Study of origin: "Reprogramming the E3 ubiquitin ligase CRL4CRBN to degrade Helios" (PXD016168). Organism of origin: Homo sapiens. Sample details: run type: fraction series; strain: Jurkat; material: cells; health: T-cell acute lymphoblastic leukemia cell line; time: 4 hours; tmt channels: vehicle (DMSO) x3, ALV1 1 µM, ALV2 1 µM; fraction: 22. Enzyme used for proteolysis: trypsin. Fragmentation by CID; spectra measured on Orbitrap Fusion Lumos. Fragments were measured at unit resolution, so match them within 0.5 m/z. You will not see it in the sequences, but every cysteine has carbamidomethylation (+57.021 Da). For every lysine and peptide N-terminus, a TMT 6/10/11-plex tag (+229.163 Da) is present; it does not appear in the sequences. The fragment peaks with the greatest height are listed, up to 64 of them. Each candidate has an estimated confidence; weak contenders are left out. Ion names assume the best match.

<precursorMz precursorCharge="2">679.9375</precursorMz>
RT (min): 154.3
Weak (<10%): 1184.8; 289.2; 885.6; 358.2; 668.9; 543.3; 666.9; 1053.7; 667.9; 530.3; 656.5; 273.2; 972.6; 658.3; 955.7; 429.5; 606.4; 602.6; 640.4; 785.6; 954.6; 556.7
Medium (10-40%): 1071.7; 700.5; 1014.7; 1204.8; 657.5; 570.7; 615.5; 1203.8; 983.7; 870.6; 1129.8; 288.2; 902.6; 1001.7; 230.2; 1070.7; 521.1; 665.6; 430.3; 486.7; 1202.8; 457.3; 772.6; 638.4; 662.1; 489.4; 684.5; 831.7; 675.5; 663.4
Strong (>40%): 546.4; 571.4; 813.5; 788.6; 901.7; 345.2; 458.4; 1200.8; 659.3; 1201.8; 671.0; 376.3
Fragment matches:
- 376.3: y1
- 546.4: y3
- 675.5: y4
- 788.6: y5
- 571.4: b3
- 684.5: b4
- 813.5: b5
- 983.7: b7
- 358.2: y1-H2O
- 457.3: y2-H2O
- 458.4: y2-NH3
- 885.6: y6-H2O
- 543.3: a3
- 656.5: a4
- 785.6: a5
- 955.7: a7
- 671.0: parent-H2O++
Peptide: IIDLEAVK (confidence 0.80) or IDILEAVK (confidence 0.05) or other (confidence 0.15)
The peaks leave doubt about the order of one residue pair.
Observed mass: 1357.860 Da